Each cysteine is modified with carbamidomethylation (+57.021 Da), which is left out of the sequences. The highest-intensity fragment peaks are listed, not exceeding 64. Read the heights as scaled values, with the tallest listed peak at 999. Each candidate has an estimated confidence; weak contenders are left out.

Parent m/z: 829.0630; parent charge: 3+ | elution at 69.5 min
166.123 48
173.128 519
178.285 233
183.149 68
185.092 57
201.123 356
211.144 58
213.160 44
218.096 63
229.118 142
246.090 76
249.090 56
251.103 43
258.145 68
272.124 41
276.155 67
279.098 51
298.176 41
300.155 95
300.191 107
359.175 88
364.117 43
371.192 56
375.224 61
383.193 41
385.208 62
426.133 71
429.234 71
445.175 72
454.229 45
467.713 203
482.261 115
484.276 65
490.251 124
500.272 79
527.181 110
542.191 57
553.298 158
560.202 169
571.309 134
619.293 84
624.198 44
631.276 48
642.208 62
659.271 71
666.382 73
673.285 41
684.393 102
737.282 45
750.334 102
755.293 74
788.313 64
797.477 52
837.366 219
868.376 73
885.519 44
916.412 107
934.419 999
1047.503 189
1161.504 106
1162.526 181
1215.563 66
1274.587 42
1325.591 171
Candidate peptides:
1) SIVEAALLDTM(+15.99)YDLPSMEDVEK, 99%
Modified residues: oxidation on M11
Chemical formula: C107H173N23O40S2
Calculated monoisotopic mass: 2484.1652 Da
Explained intensity: 80%
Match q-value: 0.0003
Protein match: ATP-dependent Clp protease ATP-binding subunit ClpX (clpX, P0A6H3)
Organism: Escherichia coli
Peaks accounted for: 934.419 (y8), 173.128 (a2), 201.123 (b2), 837.366 (y7), 467.713 (y8^2+), 1047.503 (y9), 1162.526 (y10), 1325.591 (y11), 560.202 (int PSMED), 553.298 (b6-H2O), 229.118 (int VE), 571.309 (b6), 490.251 (y4), 482.261 (b5-H2O), 527.181 (int DTM(+15.99)Y), 916.412 (y8-H2O), 300.191 (b3), 750.334 (y6), 684.393 (b7), 300.155 (int VEA), 619.293 (y5), 500.272 (b5), 666.382 (b7-H2O), 445.175 (int PSME), 426.133 (int M(+15.99)YD), 659.271 (int PSMEDV), 429.234 (b4), 183.149 (int LP-CO), 258.145 (y2-H2O), 276.155 (y2), 385.208 (int EAAL), 375.224 (y3), 211.144 (int LP), 185.092 (int PS), 249.090 (int TM(+15.99)), 371.192 (int VEAA), 797.477 (b8), 279.098 (int YD), 213.160 (int IV), 364.117 (int DTM(+15.99)), 251.103 (int YD-CO), 298.176 (int LPS), 272.124 (int EAA)

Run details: The sample was obtained from Escherichia coli. Recorded for this sample: run type: fraction series; strain: K12; material: affinity pull-down eluate from cell lysate; genotype: SPA-tagged nusG; treatment: anti-FLAG pull-down, bait NusG; extract: sulfo-SDA crosslinked tryptic peptides, peptide size exclusion fraction; fraction: SEC fraction 07. Proteolysis was carried out with trypsin. Spectrometer: Orbitrap Fusion Lumos.